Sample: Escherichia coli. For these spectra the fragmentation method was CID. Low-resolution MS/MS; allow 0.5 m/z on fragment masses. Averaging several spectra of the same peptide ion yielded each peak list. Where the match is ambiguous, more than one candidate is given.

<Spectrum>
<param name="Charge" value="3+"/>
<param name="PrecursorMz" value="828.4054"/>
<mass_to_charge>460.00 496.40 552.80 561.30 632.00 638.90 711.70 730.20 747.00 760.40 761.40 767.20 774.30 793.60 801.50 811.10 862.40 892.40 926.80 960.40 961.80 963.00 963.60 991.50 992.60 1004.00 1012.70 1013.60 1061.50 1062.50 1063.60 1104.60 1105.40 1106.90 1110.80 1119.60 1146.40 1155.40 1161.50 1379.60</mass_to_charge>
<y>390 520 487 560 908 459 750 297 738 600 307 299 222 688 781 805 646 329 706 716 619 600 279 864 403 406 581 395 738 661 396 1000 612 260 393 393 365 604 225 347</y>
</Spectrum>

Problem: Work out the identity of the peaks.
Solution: y5 561.30 | y7 760.40 | y9 960.40 | y10 1061.50 | y13 1379.60 | y14²⁺ 747.00 | b8 892.40 | b9 991.50 | b9²⁺ 496.40 | b10 1104.60 | b10²⁺ 552.80 | b11 1161.50 | b13²⁺ 711.70 | b16²⁺ 862.40 | b17²⁺ 926.80 | b18²⁺ 961.80 | b19²⁺ 1012.70 | b21²⁺ 1119.60 | b22²⁺ 1155.40 | a9 963.60 | y7 iso1 761.40 | b9 iso1 992.60 | b10 iso1 1105.40

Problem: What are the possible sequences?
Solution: SGARPEFM[Oxidation]VIGNM[Oxidation]TEAQATTLAR
Reliability: almost certain

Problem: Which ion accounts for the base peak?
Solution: You are looking at b10 at m/z 1104.60, which corresponds to the first 10 residues (SGARPEFMVI), charge 1+.

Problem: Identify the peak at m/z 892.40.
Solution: That's b8 at m/z 892.40, in other words the first 8 residues (SGARPEFM), charge 1+.

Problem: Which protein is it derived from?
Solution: Protease 3 (ptrA, P05458), residues 696 to 718.